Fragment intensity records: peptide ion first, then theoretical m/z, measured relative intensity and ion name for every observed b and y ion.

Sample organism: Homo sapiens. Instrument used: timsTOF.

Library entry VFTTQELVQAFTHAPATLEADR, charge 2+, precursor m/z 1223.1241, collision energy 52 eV
> 490.226 : 80 "y4+"
> 819.425 : 100 "b7+"
> 872.447 : 81 "y8+"
> 918.493 : 44 "b8+"
> 943.484 : 51 "y9+"
> 1181.591 : 68 "y11+"

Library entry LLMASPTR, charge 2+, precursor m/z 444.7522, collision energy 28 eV
> 373.219 : 59 "y3+"
> 460.251 : 39 "y4+"
> 531.289 : 100 "y5+"
> 613.338 : 52 "b6+"
> 662.329 : 38 "y6+"
> 714.385 : 36 "b7+"
> 775.413 : 64 "y7+"

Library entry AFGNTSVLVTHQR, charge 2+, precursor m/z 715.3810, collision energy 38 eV
> 219.113 : 100 "b2+"
> 390.177 : 86 "b4+"
> 440.236 : 83 "y3+"
> 491.225 : 41 "b5+"
> 541.284 : 64 "y4+"
> 578.257 : 73 "b6+"
> 640.353 : 46 "y5+"
> 677.325 : 48 "b7+"
> 753.437 : 77 "y6+"
> 790.409 : 39 "b8+"
> 852.505 : 58 "y7+"
> 939.537 : 52 "y8+"
> 1040.585 : 36 "y9+"
> 1154.628 : 31 "y10+"
> 1211.649 : 66 "y11+"

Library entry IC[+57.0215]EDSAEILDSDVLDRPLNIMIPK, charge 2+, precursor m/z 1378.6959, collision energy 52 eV
> 488.290 : 55 "y4+"
> 925.554 : 100 "y8+"
> 1081.655 : 80 "y9+"
> 1146.498 : 61 "b10+"
> 1348.557 : 59 "b12+"

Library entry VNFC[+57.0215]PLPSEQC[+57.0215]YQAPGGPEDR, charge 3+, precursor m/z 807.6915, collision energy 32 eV
> 258.624 : 44 "y4++"
> 361.187 : 23 "b3+"
> 364.172 : 30 "y7++"
> 399.691 : 24 "y8++"
> 516.241 : 25 "y4+"
> 521.218 : 36 "b4+"
> 545.252 : 26 "y10++"
> 573.263 : 25 "y5+"
> 618.270 : 20 "b5+"
> 625.267 : 31 "y11++"
> 630.284 : 18 "y6+"
> 689.296 : 20 "y12++"
> 727.337 : 100 "y7+"
> 731.354 : 62 "b6+"
> 797.334 : 36 "y14++"
> 798.374 : 63 "y8+"
> 828.407 : 8 "b7+"
> 845.860 : 53 "y15++"
> 902.402 : 32 "y16++"
> 915.439 : 19 "b8+"
> 926.433 : 21 "y9+"
> 950.928 : 38 "y17++"
> 1030.944 : 10 "y18++"
> 1044.482 : 12 "b9+"
> 1089.496 : 18 "y10+"
> 1104.478 : 17 "y19++"
> 1172.541 : 22 "b10+"
> 1332.571 : 9 "b11+"
> 1694.730 : 20 "b14+"

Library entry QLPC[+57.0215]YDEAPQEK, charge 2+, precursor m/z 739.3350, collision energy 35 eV
> 339.203 : 78 "b3+"
> 499.233 : 52 "b4+"
> 501.267 : 19 "y4+"
> 572.304 : 66 "y5+"
> 662.297 : 48 "b5+"
> 701.346 : 38 "y6+"
> 777.324 : 46 "b6+"
> 816.373 : 38 "y7+"
> 979.437 : 48 "y8+"
> 1139.467 : 27 "y9+"
> 1236.520 : 100 "y10+"

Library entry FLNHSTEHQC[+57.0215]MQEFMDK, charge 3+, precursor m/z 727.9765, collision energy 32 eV
> 261.160 : 58 "b2+"
> 262.140 : 29 "y2+"
> 393.180 : 55 "y3+"
> 399.179 : 36 "y6++"
> 483.725 : 100 "b8++"
> 512.262 : 22 "b4+"
> 540.249 : 58 "y4+"
> 547.754 : 80 "b9++"
> 599.294 : 67 "b5+"
> 608.743 : 81 "y9++"
> 627.770 : 52 "b10++"
> 669.291 : 28 "y5+"
> 693.290 : 64 "b11++"
> 741.794 : 71 "y11++"
> 757.319 : 44 "b12++"
> 792.318 : 63 "y12++"
> 797.350 : 43 "y6+"
> 829.384 : 48 "b7+"
> 835.834 : 70 "y13++"
> 895.375 : 89 "b14++"
> 904.363 : 42 "y14++"
> 928.390 : 62 "y7+"
> 960.895 : 42 "b15++"
> 961.385 : 52 "y15++"
> 966.443 : 23 "b8+"
> 1018.408 : 72 "b16++"
> 1088.421 : 20 "y8+"
> 1216.479 : 28 "y9+"

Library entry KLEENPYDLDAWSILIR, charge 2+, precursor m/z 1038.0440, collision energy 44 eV
> 371.229 : 46 "b3+"
> 500.271 : 62 "b4+"
> 601.403 : 100 "y5+"
> 614.314 : 44 "b5+"
> 787.482 : 35 "y6+"
> 858.520 : 58 "y7+"
> 973.547 : 48 "y8+"
> 989.457 : 74 "b8+"
> 1086.631 : 35 "y9+"
> 1201.658 : 36 "y10+"
> 1217.568 : 31 "b10+"
> 1461.774 : 21 "y12+"
> 1474.685 : 26 "b12+"
> 1561.717 : 36 "b13+"
> 1575.817 : 63 "y13+"

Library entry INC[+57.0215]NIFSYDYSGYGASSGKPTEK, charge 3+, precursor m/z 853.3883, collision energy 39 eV
> 228.134 : 36 "b2+"
> 388.165 : 96 "b3+"
> 417.222 : 60 "y8++"
> 452.740 : 63 "y9++"
> 474.256 : 28 "y4+"
> 481.251 : 51 "y10++"
> 502.208 : 43 "b4+"
> 591.293 : 30 "y12++"
> 602.351 : 14 "y5+"
> 615.292 : 67 "b5+"
> 634.810 : 26 "y13++"
> 659.372 : 20 "y6+"
> 716.341 : 43 "y14++"
> 746.404 : 38 "y7+"
> 762.360 : 38 "b6+"
> 773.855 : 44 "y15++"
> 833.436 : 31 "y8+"
> 849.392 : 37 "b7+"
> 855.386 : 40 "y16++"
> 898.902 : 32 "y17++"
> 904.473 : 39 "y9+"
> 961.495 : 16 "y10+"
> 972.437 : 100 "y18++"
> 1028.979 : 56 "y19++"
> 1086.000 : 56 "y20++"
> 1091.481 : 38 "b20++"
> 1124.558 : 23 "y11+"
> 1166.015 : 45 "y21++"
> 1181.580 : 14 "y12+"
> 1206.526 : 38 "b22++"
> 1223.037 : 30 "y22++"
> 1268.612 : 45 "y13+"
> 1290.546 : 40 "b10+"
> 1431.675 : 18 "y14+"
> 1434.599 : 28 "b12+"
> 1546.702 : 19 "y15+"

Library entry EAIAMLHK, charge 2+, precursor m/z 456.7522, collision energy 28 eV
> 201.087 : 21 "b2+"
> 284.172 : 10 "y2+"
> 385.208 : 28 "b4+"
> 397.256 : 44 "y3+"
> 528.296 : 69 "y4+"
> 599.333 : 100 "y5+"
> 629.333 : 10 "b6+"
> 712.417 : 45 "y6+"
> 766.392 : 14 "b7+"
> 783.455 : 9 "y7+"

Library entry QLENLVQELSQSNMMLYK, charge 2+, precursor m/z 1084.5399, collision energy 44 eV
> 310.176 : 87 "y2+"
> 371.193 : 81 "b3+"
> 423.260 : 100 "y3+"
> 554.301 : 85 "y4+"
> 598.320 : 74 "b5+"
> 685.341 : 51 "y5+"
> 697.388 : 80 "b6+"
> 799.384 : 76 "y6+"
> 825.446 : 49 "b7+"
> 886.416 : 42 "y7+"
> 954.489 : 30 "b8+"
> 1014.475 : 45 "y8+"
> 1067.573 : 34 "b9+"
> 1101.507 : 60 "y9+"
> 1154.605 : 42 "b10+"
> 1214.591 : 46 "y10+"
> 1282.664 : 70 "b11+"
> 1343.633 : 32 "y11+"
> 1471.692 : 22 "y12+"
> 1614.779 : 46 "b14+"

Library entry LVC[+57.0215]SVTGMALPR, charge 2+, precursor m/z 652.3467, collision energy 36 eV
> 272.172 : 68 "y2+"
> 373.190 : 24 "b3+"
> 385.256 : 26 "y3+"
> 456.293 : 13 "y4+"
> 460.222 : 15 "b4+"
> 587.333 : 27 "y5+"
> 644.355 : 82 "y6+"
> 660.339 : 31 "b6+"
> 717.360 : 13 "b7+"
> 745.403 : 48 "y7+"
> 844.471 : 33 "y8+"
> 931.503 : 100 "y9+"
> 1091.534 : 24 "y10+"
> 1190.602 : 12 "y11+"

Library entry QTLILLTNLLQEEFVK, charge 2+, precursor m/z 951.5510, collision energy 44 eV
> 230.114 : 90 "b2+"
> 343.198 : 29 "b3+"
> 393.250 : 44 "y3+"
> 456.282 : 31 "b4+"
> 522.292 : 100 "y4+"
> 569.366 : 79 "b5+"
> 651.335 : 52 "y5+"
> 682.450 : 30 "b6+"
> 779.393 : 71 "y6+"
> 783.497 : 50 "b7+"
> 892.477 : 78 "y7+"
> 897.540 : 27 "b8+"
> 1005.562 : 30 "y8+"
> 1010.624 : 62 "b9+"
> 1119.604 : 29 "y9+"
> 1123.708 : 24 "b10+"
> 1220.652 : 54 "y10+"
> 1251.767 : 47 "b11+"
> 1333.736 : 37 "y11+"
> 1446.820 : 44 "y12+"
> 1559.904 : 48 "y13+"

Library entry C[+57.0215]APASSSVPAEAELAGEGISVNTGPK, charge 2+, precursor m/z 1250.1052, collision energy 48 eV
> 516.278 : 59 "y5+"
> 574.229 : 100 "b6+"
> 661.261 : 45 "b7+"
> 702.378 : 59 "y7+"
> 760.329 : 49 "b8+"
> 872.484 : 66 "y9+"
> 1057.462 : 34 "b11+"
> 1058.548 : 22 "y11+"
> 1129.585 : 34 "y12+"
> 1442.749 : 34 "y15+"